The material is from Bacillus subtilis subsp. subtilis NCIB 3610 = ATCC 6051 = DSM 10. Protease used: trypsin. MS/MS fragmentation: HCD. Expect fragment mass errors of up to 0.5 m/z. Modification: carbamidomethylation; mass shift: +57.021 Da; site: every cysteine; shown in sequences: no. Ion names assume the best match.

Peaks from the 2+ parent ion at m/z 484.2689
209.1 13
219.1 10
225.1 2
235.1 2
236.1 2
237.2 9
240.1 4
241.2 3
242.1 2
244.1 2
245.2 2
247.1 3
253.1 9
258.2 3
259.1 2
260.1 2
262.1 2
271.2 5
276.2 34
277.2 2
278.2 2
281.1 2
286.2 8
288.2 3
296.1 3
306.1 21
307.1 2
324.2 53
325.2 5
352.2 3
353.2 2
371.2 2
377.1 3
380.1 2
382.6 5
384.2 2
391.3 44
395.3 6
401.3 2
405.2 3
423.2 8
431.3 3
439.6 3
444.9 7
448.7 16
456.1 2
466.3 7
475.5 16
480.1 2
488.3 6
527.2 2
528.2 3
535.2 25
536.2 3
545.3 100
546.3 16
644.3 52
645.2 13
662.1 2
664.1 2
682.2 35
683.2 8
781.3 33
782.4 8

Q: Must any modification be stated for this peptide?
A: No.

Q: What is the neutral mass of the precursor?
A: From (m/z − 1.00728) × 2 we get 966.523 Da.

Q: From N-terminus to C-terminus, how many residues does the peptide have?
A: 9 residues.

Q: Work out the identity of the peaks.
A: {"y2": 288.2, "y4": 488.3, "y5": 545.3, "y6": 644.3, "y7": 781.3, "y7^2+": 391.3, "y8^2+": 448.7, "b3": 324.2, "b4": 423.2, "b5": 480.1, "y2-NH3": 271.2, "y5-H2O": 527.2, "b3-H2O": 306.1, "b4-H2O": 405.2, "a3": 296.1, "precursor-H2O^2+": 475.5, "y5 isotope": 546.3, "y6 isotope": 645.2, "y7 isotope": 782.4}

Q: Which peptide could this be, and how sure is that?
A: ADHVGSLLR
Conf.: secure